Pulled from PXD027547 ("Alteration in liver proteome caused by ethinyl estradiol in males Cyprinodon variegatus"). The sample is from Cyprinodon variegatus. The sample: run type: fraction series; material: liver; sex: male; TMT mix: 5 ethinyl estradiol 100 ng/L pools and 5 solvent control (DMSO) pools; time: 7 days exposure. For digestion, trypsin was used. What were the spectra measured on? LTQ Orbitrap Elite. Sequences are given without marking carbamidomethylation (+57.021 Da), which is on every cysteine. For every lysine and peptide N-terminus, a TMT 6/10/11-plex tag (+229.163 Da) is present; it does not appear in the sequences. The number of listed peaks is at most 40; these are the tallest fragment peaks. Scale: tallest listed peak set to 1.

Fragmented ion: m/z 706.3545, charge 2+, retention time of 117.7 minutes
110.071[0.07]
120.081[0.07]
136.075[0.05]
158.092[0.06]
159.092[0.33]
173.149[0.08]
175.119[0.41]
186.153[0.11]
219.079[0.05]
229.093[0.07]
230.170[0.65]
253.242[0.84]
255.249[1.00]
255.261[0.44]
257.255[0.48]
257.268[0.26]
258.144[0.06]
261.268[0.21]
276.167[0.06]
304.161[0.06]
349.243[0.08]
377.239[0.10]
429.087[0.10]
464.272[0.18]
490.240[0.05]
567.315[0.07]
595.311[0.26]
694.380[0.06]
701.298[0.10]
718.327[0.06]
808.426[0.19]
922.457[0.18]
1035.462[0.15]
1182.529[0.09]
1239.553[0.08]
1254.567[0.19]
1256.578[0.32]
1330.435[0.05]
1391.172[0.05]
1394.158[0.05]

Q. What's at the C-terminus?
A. R (arginine).

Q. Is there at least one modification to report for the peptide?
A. None to report.

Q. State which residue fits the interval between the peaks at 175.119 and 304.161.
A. It works out to 129.042, which fits glutamate (E) (residue mass 129.043).

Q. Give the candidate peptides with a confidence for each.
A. FSMVNNWER, probability 99%

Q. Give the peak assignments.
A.
ion	m/z
imm. F	120.08
y1-NH3	158.09
imm. W	159.09
y1	175.12
intact tag	230.17
y2	304.16
a1	349.24
b1	377.24
b2	464.27
y3	490.24
a3	567.32
b3	595.31
b4	694.38
y5-NH3	701.30
y5	718.33
b5	808.43
b6	922.46
y8	1035.46

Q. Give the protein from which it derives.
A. UDP-glucuronosyltransferase (A0A3Q2E862), residues 137 to 145.

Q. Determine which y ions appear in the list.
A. y1, y2, y3, y5 and y8.

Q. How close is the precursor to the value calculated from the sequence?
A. Expected m/z 706.3531; deviation +1.9 ppm.

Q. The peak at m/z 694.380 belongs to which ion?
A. m/z 694.380 = b4; the first 4 residues (FSMV), charge 1+.